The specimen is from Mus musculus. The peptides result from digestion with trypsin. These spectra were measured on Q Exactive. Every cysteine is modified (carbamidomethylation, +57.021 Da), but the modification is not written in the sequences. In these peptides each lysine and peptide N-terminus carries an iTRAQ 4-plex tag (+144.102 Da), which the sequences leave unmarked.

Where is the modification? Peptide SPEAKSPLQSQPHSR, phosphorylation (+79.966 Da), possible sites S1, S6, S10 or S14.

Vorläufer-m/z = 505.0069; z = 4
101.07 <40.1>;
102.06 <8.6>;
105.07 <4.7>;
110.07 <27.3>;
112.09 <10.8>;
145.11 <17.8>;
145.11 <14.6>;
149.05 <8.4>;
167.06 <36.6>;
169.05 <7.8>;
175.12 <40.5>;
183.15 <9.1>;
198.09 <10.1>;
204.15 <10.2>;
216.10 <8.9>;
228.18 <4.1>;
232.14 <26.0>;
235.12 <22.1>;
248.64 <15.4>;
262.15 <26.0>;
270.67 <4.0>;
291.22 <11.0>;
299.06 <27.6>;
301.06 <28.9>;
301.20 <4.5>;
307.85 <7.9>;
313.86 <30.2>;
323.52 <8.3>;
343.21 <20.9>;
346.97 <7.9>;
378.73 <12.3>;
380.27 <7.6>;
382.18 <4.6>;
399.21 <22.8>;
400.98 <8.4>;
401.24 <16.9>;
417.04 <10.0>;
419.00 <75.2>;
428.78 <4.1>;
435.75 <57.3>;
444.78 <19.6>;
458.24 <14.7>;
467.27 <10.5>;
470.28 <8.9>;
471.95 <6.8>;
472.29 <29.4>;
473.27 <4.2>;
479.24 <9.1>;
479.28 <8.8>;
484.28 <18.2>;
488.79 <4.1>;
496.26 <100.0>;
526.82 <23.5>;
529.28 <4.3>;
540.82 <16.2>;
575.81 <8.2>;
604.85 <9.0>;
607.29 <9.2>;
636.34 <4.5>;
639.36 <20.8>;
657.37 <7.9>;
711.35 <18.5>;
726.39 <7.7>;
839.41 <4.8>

A fit to y6 at 711.35 and y7 at 839.41 is obtained with S6 and not with S10. b1 at 232.14, b5 2+ at 401.24 and b3 at 458.24 can be explained by S6 but not by S1. Fits S6, not S14: y2 at 262.15, y3 at 399.21 and y4 at 496.26. The site is S6: SPEAKS(ph)PLQSQPHSR.

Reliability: firm
Fragment matches: y1 at 175.12; y2 at 262.15; y3 at 399.21; y4 at 496.26; y4 2+ at 248.64; y6 at 711.35; y7 at 839.41; b1 at 232.14; b3 at 458.24; b4 at 529.28; b5 2+ at 401.24; y3-NH3 at 382.18; y4-NH3 at 479.24; y5-NH3 at 607.29; b6-H3PO4 2+ at 435.75; b7-H3PO4 2+ at 484.28; b8-H3PO4 2+ at 540.82; b9-H3PO4 2+ at 604.85; a1 at 204.15; a2 at 301.20; int. QS-H2O at 198.09; int. QS at 216.10; int. PH at 235.12; immonium Q at 101.07; immonium E at 102.06; immonium H at 110.07; immonium R-NH3 at 112.09; intact tag at 145.11